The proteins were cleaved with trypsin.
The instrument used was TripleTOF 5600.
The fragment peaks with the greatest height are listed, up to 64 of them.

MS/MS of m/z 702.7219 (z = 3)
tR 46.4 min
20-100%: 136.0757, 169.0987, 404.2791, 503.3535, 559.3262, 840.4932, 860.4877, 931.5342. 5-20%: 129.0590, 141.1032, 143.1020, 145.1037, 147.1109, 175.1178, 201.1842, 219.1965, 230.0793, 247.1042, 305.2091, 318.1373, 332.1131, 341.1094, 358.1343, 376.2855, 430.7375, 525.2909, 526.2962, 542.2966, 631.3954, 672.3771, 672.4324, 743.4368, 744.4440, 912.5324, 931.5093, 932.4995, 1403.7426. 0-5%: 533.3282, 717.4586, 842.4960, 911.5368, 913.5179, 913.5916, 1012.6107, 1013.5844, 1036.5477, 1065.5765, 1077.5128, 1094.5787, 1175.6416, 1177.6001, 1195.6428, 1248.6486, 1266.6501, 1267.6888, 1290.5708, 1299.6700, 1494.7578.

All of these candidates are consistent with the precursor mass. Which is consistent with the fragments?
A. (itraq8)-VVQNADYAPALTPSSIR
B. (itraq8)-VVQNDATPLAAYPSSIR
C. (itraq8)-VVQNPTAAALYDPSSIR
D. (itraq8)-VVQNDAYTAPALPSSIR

D, namely (itraq8)-VVQNDAYTAPALPSSIR. Counting the matched b and y ions gives 7 for A, 7 for B, 5 for C and 13 for D.

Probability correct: 99%
Ions assigned: 840.4932: y8, 404.2791: b1, 559.3262: y5, 503.3535: b2, 136.0757: imm. Y, 169.0987: internal AP, 860.4877: b5, 175.1178: y1, 230.0793: internal ND, 141.1032: internal AP-CO, 542.2966: y5-NH3, 743.4368: y7, 376.2855: a1, 931.5093: b6, 358.1343: internal QND, 911.5368: y9, 913.5179: b6-H2O, 1266.6501: b9, 1094.5787: b7, 1175.6416: y11, 1177.6001: b8-H2O, 1195.6428: b8, 1248.6486: b9-H2O